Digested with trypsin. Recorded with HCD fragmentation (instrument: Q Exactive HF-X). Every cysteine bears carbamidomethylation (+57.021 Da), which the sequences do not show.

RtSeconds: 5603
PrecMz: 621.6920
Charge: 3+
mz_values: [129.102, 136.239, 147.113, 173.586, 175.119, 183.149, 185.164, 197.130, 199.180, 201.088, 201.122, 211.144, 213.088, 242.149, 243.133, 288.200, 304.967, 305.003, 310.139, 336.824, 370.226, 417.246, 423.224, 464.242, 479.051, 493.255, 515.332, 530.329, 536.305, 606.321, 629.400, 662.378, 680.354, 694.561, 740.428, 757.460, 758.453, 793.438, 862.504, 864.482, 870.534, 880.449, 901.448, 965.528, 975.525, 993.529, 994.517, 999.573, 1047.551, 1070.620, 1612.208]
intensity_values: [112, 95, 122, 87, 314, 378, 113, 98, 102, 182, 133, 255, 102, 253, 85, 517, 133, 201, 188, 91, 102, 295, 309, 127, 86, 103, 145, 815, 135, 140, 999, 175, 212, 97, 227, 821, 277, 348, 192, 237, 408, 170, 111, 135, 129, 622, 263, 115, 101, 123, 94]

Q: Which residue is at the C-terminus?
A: Arginine (R).

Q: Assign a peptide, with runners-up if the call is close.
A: LPPDIGSLAELQVLELR - 0.99

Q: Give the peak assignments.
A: 175.119 (y1); 183.149 (a2); 201.088 (internal AE); 201.122 (internal SL); 211.144 (b2); 213.088 (internal PD); 242.149 (internal LQ); 243.133 (internal EL); 288.200 (y2); 310.139 (internal PPD); 370.226 (y6-H2O^2); 417.246 (y3); 423.224 (b4); 530.329 (y4); 536.305 (b5); 629.400 (y5); 680.354 (b7); 740.428 (y6-NH3); 757.460 (y6); 793.438 (b8); 864.482 (b9); 870.534 (y7); 965.528 (a10); 975.525 (b10-H2O); 993.529 (b10); 999.573 (y8); 1070.620 (y9)

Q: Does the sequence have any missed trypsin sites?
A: None were missed.

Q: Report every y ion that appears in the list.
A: y1, y2, y3, y4, y5, y6, y7, y8 and y9.

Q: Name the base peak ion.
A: The signal at m/z 629.400 corresponds to y5, namely the last 5 residues (VLELR), charge 1+.